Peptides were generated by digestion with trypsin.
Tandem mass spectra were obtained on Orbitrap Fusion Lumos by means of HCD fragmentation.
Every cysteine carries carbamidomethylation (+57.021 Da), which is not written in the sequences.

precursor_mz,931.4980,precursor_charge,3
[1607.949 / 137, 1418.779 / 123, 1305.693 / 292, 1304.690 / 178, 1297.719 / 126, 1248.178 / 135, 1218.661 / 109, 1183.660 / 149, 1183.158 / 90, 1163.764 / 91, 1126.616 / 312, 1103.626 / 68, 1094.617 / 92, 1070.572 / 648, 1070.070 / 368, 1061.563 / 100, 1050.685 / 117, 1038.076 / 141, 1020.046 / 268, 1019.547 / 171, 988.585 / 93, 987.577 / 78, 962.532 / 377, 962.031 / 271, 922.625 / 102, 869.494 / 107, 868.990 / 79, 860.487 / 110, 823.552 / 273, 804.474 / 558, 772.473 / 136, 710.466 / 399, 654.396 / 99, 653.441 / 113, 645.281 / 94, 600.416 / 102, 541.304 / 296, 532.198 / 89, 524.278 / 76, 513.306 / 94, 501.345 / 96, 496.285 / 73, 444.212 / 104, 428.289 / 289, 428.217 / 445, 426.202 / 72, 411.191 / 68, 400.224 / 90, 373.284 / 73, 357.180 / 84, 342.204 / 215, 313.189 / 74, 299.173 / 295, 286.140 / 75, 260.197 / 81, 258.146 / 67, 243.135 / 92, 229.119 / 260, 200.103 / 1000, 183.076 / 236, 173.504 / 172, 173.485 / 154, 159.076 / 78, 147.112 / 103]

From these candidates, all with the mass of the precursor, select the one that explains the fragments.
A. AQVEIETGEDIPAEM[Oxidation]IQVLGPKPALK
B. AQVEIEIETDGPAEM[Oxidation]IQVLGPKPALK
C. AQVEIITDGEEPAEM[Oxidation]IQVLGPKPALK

Final answer: C, AQVEIITDGEEPAEM[Oxidation]IQVLGPKPALK.

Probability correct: 0.99
Peaks accounted for: 147.11 -> y1, 183.08 -> b2-NH3, 200.10 -> b2, 260.20 -> y2, 299.17 -> b3, 342.20 -> VEI internal, 357.18 -> QVE internal, 400.22 -> a4, 411.19 -> b4-NH3, 428.22 -> b4, 428.29 -> y4, 524.28 -> b5-NH3, 541.30 -> b5, 653.44 -> y6, 654.40 -> b6, 710.47 -> y7, 772.47 -> y15-CH4SO(2+), 804.47 -> y15(2+), 823.55 -> y8, 860.49 -> y16-NH3(2+), 868.99 -> y16(2+), 869.49 -> y16(2+)+i, 922.63 -> y9, 962.03 -> y18(2+), 962.53 -> y18(2+)+i, 1019.55 -> y19(2+), 1020.05 -> y19(2+)+i, 1050.69 -> y10, 1061.56 -> y20-NH3(2+), 1070.07 -> y20(2+), 1070.57 -> y20(2+)+i, 1094.62 -> y21-CH4SO(2+), 1126.62 -> y21(2+), 1163.76 -> y11, 1183.16 -> y22(2+), 1183.66 -> y22(2+)+i, 1607.95 -> y15
Likely co-fragmented peptide: SAVGELSDDSSNVVQLIK (2+, m/z 930.98): 258.15 -> b3, 373.28 -> y3, 444.21 -> b5, 501.35 -> y4, 600.42 -> y5, 1304.69 -> y12